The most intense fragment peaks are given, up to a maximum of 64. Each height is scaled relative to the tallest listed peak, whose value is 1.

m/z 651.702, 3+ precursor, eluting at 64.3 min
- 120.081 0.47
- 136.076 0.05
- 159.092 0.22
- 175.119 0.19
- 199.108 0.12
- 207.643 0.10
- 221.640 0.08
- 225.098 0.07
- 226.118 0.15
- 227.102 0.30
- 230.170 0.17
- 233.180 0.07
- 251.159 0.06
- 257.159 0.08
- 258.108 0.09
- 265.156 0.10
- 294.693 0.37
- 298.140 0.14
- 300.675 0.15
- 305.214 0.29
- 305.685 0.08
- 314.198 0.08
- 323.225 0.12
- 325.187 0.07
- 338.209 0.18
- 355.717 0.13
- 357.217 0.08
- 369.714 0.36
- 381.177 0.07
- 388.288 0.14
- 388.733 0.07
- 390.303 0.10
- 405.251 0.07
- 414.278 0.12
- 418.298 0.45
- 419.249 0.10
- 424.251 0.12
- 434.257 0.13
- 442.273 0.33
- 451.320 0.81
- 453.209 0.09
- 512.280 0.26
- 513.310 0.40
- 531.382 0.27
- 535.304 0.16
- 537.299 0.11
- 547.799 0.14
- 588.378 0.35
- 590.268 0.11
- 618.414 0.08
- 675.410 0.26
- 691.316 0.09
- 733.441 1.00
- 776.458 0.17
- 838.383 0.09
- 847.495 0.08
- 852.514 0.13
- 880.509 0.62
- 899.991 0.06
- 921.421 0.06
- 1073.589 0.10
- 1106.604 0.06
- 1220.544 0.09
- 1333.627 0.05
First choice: [TMTpro]-LISDFPEATSHK[TMTpro]
Confidence: very strong
Competing matches: nothing close
Modified residues: a TMTpro tag on the N-terminus and a TMTpro tag on K12 | Calculated monoisotopic mass: 1952.0864 Da | Cleavages seen: 10 of 11 | Observed mass: 1952.084 Da | Order taken from the database: P6-E7
Fragment matches: b4 = 733.441; y1 = 451.320; b5 = 880.509; F immonium = 120.081; b1 = 418.298; y2++ = 294.693; y2 = 588.378; int PE = 227.102; cleaved tag = 305.214; b2 = 531.382; y3 = 675.410; y3++ = 338.209; y4 = 776.458; int PEA = 298.140; a5 = 852.514; int PE-CO = 199.108; y5++ = 424.251; y7++ = 537.299; a1 = 390.303; y7 = 1073.589; y5 = 847.495; b3 = 618.414; y4++ = 388.733; int SH = 225.098; b7 = 1106.604

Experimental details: Source organism: Rattus norvegicus. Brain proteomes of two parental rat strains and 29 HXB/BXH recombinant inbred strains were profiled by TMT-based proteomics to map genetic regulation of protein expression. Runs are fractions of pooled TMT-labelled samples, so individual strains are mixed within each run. The peptides result from digestion with trypsin. Tandem mass spectra were obtained on Orbitrap Fusion by means of HCD fragmentation.